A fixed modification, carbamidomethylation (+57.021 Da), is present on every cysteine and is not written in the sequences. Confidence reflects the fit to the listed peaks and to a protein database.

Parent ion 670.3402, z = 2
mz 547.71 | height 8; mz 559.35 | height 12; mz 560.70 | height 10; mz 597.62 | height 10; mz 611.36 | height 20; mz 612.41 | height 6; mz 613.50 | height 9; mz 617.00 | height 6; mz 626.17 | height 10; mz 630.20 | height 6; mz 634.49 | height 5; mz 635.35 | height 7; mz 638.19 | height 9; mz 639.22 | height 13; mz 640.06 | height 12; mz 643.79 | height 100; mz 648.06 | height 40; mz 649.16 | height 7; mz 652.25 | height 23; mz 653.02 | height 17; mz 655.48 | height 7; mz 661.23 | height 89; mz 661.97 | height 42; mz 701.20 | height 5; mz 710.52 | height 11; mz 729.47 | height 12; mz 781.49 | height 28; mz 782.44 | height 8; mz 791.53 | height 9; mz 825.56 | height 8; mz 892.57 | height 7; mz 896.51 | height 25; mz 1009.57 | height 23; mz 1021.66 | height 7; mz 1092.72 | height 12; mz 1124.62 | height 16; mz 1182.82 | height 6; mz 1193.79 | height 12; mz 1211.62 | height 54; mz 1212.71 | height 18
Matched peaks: 611.36 [y5], 710.52 [y6], 781.49 [y7], 896.51 [y8], 1009.57 [y9], 1124.62 [y10], 1211.62 [y11], 559.35 [b5], 729.47 [b7], 892.57 [b8], 1021.66 [b9], 1092.72 [b10], 661.23 [precursor-18^2], 782.44 [y7+i], 1212.71 [y11+i]
Match: KSDIDAVYEATK
Match probability: 99%
Precursor error: -0.6 ppm
Intensity explained: 47%
Backbone bonds with an ion: 10 of 11
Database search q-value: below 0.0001
Protein: 2-isopropylmalate synthase (leuA, A6QIQ3)
Precursor neutral mass: 1338.666 Da
Order not fixed by the main ion series: T11-K12

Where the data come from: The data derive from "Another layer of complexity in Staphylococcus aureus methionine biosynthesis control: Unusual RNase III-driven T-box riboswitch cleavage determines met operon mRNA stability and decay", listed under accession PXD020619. Organism(s): Staphylococcus aureus subsp. aureus str. Newman. Conditions of this sample: strain: Newman; material: cells; medium: chemically defined medium without methionine; treatment: methionine addition after methionine deprivation; dose: 10 mM methionine; time: 60 min after methionine addition; method: Orbitrap Elite, label-free. Proteins were cut into peptides with trypsin. Fragmentation was carried out by CID. Low-resolution MS/MS; allow 0.5 m/z on fragment masses.